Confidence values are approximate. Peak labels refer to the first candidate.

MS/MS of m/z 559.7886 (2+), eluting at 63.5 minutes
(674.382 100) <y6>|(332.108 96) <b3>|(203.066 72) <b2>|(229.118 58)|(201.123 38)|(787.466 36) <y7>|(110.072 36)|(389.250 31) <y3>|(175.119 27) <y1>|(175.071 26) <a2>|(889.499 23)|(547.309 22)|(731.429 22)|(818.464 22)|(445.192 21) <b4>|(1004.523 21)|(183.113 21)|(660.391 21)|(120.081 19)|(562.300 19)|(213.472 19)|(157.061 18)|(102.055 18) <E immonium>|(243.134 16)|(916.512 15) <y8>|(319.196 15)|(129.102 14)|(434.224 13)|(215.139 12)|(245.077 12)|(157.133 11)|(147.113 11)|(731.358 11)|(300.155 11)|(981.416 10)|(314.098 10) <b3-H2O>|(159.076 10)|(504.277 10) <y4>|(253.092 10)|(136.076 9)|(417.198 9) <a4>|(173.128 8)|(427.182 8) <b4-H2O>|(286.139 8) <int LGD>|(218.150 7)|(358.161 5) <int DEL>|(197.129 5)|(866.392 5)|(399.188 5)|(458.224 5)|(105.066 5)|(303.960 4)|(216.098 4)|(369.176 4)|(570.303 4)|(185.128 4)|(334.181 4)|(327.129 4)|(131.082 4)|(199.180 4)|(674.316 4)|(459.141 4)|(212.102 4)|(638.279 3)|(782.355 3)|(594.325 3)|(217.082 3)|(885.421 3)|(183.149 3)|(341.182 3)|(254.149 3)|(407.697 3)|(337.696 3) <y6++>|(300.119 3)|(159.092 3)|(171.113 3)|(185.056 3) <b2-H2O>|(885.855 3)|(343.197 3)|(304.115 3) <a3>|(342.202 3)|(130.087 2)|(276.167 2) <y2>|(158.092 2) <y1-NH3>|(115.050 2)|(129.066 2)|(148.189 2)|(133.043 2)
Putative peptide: SDELLGDLTR
Certainty: 99%
Calculated mass: 1117.5615 Da; Precursor mass error: +1.0 ppm; Explained intensity: 43%; Cleavages seen: 7 of 9; Species: Mus musculus; Neutral mass: 1117.563 Da
Probable co-eluting peptide: LDASAILDTAK (2+, m/z 559.31): y1 147.113, y2 218.150, b2 229.118, b3 300.155, y3 319.196, y4 434.224, b5 458.224, y5 547.309, y6 660.391, y7 731.429, y8 818.464, y9 889.499, y10 1004.523

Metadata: Organism: Mus musculus. Sample conditions: strain: mHippoE-2; material: hippocampal cell line lysate; extract: RNA pulldown, streptavidin-agarose, biotin elution. enzyme=trypsin. Which instrument? Q Exactive HF.